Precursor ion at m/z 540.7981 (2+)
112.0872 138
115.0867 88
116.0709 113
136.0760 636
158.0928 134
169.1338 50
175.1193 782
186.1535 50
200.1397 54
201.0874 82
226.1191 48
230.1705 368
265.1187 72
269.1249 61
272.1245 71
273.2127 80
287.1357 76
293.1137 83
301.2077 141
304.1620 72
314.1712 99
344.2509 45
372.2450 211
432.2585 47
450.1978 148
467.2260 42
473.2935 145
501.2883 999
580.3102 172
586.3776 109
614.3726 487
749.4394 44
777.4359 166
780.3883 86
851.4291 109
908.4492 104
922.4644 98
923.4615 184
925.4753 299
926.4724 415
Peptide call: (tmt)-AAEIYER
Match probability: 99%
Calculated monoisotopic mass: 1079.5814 Da | Precursor error: +0.2 ppm | Explained intensity: 75% | Bonds covered: 6 of 6 | Measured neutral mass: 1079.582 Da | Order taken from the database: none
Peak annotations: y1 at 175.12, y2 at 304.16, y3 at 467.23, y4 at 580.31, y6 at 780.39, b1 at 301.21, b2 at 372.25, b3 at 501.29, b4 at 614.37, b5 at 777.44, y1-17 at 158.09, y2-17 at 287.14, y3-17 at 450.20, a1 at 273.21, a2 at 344.25, a3 at 473.29, a4 at 586.38, a5 at 749.44, AE internal at 201.09, YE-28 internal at 265.12, YE internal at 293.11, AEI internal at 314.17, R-17 immonium at 112.09, Y immonium at 136.08, cleaved tag at 230.17

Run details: The sample was taken from Drosophila melanogaster. The sample: extract: iPOND streptavidin pull-down of EdU-labelled nascent chromatin; multiplexed conditions: EdU pulse and thymidine chase replicates. The enzyme used for digestion was trypsin. Fragmentation: HCD.